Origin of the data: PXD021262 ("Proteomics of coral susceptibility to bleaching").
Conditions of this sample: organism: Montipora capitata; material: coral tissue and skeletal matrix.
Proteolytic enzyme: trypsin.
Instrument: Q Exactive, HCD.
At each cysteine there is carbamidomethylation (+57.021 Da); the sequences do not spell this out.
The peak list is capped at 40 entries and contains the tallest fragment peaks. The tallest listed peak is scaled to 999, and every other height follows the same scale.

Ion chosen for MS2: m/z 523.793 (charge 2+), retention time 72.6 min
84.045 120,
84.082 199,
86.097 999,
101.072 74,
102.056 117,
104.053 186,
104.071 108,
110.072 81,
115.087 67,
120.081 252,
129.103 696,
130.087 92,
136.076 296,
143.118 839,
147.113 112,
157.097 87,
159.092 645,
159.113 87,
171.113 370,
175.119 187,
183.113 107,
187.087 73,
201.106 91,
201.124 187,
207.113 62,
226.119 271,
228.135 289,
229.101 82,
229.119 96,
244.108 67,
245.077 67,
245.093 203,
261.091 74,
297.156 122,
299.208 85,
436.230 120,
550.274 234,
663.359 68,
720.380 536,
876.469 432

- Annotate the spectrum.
  175.119 y1 +R | 436.230 y4 +GFG | 550.274 y5 +N | 663.359 y6 +I | 720.380 y7 +G | 876.469 y9 +GV | 171.113 b2 +AV | 228.135 b3 +G | 143.118 a2 | 129.103 VG-CO internal | 157.097 VG internal | 86.097 immonium L/I | 120.081 immonium F

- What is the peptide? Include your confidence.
  AVGVGINGFGR
Confidence in the match: confident, 99%